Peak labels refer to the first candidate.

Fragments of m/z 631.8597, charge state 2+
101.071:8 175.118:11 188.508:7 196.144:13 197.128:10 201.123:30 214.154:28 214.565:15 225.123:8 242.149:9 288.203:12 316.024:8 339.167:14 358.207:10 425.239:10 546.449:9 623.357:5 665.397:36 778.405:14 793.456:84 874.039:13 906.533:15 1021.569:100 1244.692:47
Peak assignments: y1 +R = 175.118, y2 +L = 288.203, y5 +TLY = 665.397, y6 +Q = 793.456, y7 +I = 906.533, y8 +D = 1021.569, b2 +QL = 242.149, b2-17 = 225.123, b3-18 = 339.167, a1 = 101.071, a2 = 214.154
Candidate: QLDIQTLYLR [99%]
Mods: none
Molecular formula: C57H95N15O17
Calculated monoisotopic mass: 1261.7030 Da
Mass error: +1.4 ppm
Share of listed intensity explained: 63%
Bonds covered: 6 of 9
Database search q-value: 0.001
Protein match: C2H2-type domain-containing protein (GSPATT00022592001, A0E2A3)
Protein positions: 339-348
Taxon: Paramecium tetraurelia

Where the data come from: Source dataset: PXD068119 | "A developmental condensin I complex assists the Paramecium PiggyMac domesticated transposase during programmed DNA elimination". This sample is of Paramecium tetraurelia origin. Protease: trypsin. Data acquired on timsTOF Pro 2.